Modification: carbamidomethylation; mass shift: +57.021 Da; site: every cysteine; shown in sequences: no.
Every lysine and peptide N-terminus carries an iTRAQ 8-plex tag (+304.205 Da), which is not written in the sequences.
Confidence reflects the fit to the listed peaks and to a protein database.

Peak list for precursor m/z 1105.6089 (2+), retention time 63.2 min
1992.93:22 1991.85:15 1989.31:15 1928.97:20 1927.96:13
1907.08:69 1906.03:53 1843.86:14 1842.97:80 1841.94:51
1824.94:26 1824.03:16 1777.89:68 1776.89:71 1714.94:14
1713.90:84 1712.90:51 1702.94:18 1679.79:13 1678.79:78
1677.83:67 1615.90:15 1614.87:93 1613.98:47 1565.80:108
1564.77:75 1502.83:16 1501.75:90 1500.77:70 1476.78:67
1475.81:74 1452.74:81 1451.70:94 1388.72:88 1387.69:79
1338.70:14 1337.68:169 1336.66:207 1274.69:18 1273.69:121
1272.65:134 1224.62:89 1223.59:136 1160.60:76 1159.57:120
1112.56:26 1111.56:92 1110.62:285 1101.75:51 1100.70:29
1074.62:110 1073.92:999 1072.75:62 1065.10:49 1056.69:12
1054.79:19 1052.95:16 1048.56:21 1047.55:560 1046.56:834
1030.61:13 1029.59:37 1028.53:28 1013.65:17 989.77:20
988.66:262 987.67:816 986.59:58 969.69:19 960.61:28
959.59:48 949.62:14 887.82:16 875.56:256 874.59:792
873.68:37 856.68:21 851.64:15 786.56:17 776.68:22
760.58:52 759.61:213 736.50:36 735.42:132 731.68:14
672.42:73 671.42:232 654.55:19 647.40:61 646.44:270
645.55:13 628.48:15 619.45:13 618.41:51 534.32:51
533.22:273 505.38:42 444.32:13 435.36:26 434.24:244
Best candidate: EVILDLIPYDNIM[Oxidation]VSR - 0.99
Modifications: oxidation on M13 | Chemical formula: C92[13C]7H164N23[15N]O30S | Theoretical neutral mass: 2209.1971 Da | Mass error: +2.8 ppm | Matched intensity: 52% | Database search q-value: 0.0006 | Protein: Sulfhydryl oxidase (Qsox2, D3ZP13) | Position in protein: 269-284
Interpreted peaks: 434.24 [b1] | 435.36 [b1 M+1] | 505.38 [a2] | 533.22 [b2] | 534.32 [b2 M+1] | 618.41 [a3] | 646.44 [b3] | 647.40 [b3 M+1] | 735.42 [y6] | 736.50 [y6 M+1] | 759.61 [b4] | 760.58 [b4 M+1] | 856.68 [b5-18] | 874.59 [b5] | 875.56 [b5 M+1] | 959.59 [a6] | 987.67 [b6] | 988.66 [b6 M+1] | 1072.75 [a7] | 1100.70 [b7] | 1110.62 [y9] | 1111.56 [y9 M+1] | 1223.59 [y10] | 1224.62 [y10 M+1] | 1336.66 [y11] | 1337.68 [y11 M+1] | 1451.70 [y12] | 1452.74 [y12 M+1] | 1475.81 [b10] | 1476.78 [b10 M+1] | 1564.77 [y13] | 1677.83 [y14] | 1678.79 [y14 M+1] | 1702.94 [b12] | 1776.89 [y15] | 1777.89 [y15 M+1]

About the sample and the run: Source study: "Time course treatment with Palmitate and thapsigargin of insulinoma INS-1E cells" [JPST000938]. Sample: Rattus rattus. Proteolysis was carried out with trypsin. The fragmentation method was CID, and the measurements were made on LTQ Orbitrap Velos. Low-resolution MS/MS; allow 0.5 m/z on fragment masses.